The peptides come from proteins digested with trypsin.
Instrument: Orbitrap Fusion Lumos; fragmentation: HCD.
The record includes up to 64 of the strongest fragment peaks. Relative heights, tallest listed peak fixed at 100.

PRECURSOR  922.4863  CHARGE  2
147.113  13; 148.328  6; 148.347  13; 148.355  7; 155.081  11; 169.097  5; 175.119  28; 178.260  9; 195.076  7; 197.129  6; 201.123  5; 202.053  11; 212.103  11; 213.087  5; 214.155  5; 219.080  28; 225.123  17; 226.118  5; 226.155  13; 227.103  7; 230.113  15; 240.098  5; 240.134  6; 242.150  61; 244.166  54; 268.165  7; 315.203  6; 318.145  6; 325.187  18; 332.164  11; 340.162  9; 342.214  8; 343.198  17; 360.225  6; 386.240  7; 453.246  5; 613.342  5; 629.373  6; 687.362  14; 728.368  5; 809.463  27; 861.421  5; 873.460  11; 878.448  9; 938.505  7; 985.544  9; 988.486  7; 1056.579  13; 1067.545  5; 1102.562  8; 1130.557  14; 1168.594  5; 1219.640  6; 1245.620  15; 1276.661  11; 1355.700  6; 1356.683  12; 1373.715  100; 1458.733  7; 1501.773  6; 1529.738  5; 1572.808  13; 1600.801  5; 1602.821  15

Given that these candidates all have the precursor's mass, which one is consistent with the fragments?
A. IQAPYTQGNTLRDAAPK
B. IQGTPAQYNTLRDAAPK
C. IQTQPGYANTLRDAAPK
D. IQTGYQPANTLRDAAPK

Best fit: C

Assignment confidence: 0.99
Peak annotations:
y1	147.113
y2	244.166
y3	315.203
y4	386.240
y9	985.544
y10	1056.579
y11	1219.640
y12	1276.661
y13	1373.715
y13^2	687.362
y14	1501.773
y15	1602.821
b2	242.150
b3	343.198
b13	1458.733
b15	1600.801
y2-H2O	226.155
y13-H2O	1355.700
y13-NH3	1356.683
b2-NH3	225.123
b3-H2O	325.187
b4-H2O	453.246
a2	214.155
a15	1572.808
internal PG	155.081
internal AP	169.097
internal QT-H2O	212.103
internal QP	226.118
internal QT	230.113
internal AAP	240.134
internal PGY	318.145